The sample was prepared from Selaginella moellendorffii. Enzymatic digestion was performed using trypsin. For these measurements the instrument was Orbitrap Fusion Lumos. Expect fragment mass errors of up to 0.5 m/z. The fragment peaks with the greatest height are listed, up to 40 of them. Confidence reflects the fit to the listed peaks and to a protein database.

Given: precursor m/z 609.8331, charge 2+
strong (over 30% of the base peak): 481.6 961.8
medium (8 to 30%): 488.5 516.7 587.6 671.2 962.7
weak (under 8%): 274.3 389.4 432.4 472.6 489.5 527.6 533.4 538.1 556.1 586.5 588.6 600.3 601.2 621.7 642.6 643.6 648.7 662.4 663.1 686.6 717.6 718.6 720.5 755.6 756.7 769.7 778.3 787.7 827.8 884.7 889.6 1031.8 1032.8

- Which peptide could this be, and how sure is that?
  1. SGIPFLATPMGK, probable

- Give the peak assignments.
  y4 = 432.4; y5 = 533.4; y7 = 717.6; y9 = 961.8; y9++ = 481.6; y10++ = 538.1; b7 = 686.6; b8 = 787.7; b9 = 884.7; y6-H2O = 586.5; b8-H2O = 769.7; a6 or y6-NH3 = 587.6; p-H2O++ = 601.2; y9 isotope = 962.7

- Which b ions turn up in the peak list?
  b7, b8 and b9.